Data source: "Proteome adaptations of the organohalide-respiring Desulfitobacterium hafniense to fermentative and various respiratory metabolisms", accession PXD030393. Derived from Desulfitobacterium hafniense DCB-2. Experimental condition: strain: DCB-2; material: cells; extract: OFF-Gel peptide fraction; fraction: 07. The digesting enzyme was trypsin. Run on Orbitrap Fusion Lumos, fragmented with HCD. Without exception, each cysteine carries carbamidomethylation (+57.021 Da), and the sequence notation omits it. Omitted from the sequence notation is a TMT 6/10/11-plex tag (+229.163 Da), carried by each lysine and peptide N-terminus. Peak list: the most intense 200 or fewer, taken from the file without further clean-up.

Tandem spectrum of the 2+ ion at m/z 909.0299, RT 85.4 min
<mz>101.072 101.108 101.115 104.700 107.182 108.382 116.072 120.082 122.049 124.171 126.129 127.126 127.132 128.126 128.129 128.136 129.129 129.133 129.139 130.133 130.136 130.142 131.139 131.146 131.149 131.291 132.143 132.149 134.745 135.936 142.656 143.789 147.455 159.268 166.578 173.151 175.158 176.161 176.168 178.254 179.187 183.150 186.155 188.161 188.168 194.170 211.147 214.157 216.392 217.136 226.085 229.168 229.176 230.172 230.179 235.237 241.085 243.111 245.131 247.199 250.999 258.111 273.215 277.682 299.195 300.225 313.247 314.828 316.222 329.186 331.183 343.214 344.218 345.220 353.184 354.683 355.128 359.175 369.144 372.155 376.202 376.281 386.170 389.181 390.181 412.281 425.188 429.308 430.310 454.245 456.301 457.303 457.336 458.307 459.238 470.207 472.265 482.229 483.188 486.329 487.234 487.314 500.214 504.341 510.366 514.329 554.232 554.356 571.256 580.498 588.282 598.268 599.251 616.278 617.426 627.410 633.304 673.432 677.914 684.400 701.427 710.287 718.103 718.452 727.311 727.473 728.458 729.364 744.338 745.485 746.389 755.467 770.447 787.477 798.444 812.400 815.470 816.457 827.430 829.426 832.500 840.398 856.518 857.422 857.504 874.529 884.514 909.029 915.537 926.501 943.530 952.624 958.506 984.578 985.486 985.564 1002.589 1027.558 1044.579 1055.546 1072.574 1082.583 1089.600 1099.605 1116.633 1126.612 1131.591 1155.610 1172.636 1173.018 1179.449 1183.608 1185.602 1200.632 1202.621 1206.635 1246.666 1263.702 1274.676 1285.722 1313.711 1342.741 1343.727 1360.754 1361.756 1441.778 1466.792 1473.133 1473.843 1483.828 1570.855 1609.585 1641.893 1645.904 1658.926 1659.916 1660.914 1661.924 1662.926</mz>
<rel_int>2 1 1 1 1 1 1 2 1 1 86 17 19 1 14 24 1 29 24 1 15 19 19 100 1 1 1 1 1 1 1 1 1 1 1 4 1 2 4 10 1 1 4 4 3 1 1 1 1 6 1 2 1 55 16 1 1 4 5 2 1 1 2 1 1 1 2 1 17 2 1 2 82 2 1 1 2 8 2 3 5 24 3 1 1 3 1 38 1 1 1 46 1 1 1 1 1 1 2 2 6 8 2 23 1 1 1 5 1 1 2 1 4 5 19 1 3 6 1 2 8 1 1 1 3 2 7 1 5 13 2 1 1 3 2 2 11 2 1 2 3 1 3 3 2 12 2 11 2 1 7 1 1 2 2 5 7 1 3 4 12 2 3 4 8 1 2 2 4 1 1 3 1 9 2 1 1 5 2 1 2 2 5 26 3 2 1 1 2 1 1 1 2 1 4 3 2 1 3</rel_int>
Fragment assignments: [(376.281, "y1+ +K"), (504.341, "y2+ +Q"), (617.426, "y3+ +L"), (745.485, "y4+ +Q"), (874.529, "y5+ +E"), (1002.589, "y6+ +Q"), (1116.633, "y7+ +N"), (1263.702, "y8+ +F"), (1360.754, "y9+ +P"), (1473.843, "y10+ +L"), (344.218, "b1+ +N"), (457.303, "b2+ +L"), (554.356, "b3+ +P"), (701.427, "b4+ +F"), (815.470, "b5+ +N"), (943.530, "b6+ +Q"), (1072.574, "b7+ +E"), (1200.632, "b8+ +Q"), (1313.711, "b9+ +L"), (1441.778, "b10+ +Q"), (486.329, "y2-H2O+"), (487.314, "y2-NH3+"), (727.473, "y4-H2O+"), (728.458, "y4-NH3+"), (856.518, "y5-H2O+"), (857.504, "y5-NH3+"), (984.578, "y6-H2O+"), (985.564, "y6-NH3+"), (1099.605, "y7-NH3+"), (1246.666, "y8-NH3+"), (1342.741, "y9-H2O+"), (1343.727, "y9-NH3+"), (684.400, "b4-NH3+"), (798.444, "b5-NH3+"), (926.501, "b6-NH3+"), (1055.546, "b7-NH3+"), (1183.608, "b8-NH3+"), (316.222, "a1+"), (429.308, "a2+"), (673.432, "a4+"), (787.477, "a5+"), (915.537, "a6+"), (1044.579, "a7+"), (1172.636, "a8+"), (1285.722, "a9+"), (909.029, "prec++"), (183.150, "int. LP-CO"), (211.147, "int. LP"), (217.136, "int. PF-CO"), (243.111, "int. NQ"), (245.131, "int. PF"), (258.111, "int. QE"), (359.175, "int. PFN"), (372.155, "int. NQE"), (386.170, "int. QEQ"), (390.181, "int. FNQ"), (487.234, "int. PFNQ"), (500.214, "int. NQEQ"), (616.278, "int. PFNQE"), (744.338, "int. PFNQEQ"), (101.072, "immonium Q"), (120.082, "immonium F"), (230.172, "tag ion"), (126.129, "reporter"), (127.126, "reporter"), (127.132, "reporter"), (128.126, "reporter"), (128.129, "reporter"), (128.136, "reporter"), (129.129, "reporter"), (129.133, "reporter"), (129.139, "reporter"), (130.133, "reporter"), (130.136, "reporter"), (130.142, "reporter"), (131.139, "reporter"), (131.146, "reporter"), (131.149, "reporter"), (345.220, "b1+ M+1"), (430.310, "a2+ M+1"), (458.307, "b2+ M+1"), (1361.756, "y9+ M+1")]
Interpretation: NLPFNQEQLQK (very high)
Modifications: only the fixed ones; Chemical formula: C76[13C]8H135N19[15N]2O23; Precursor error: +11.2 ppm; Measured neutral mass: 1816.045 Da; Order not fixed by the main ion series: none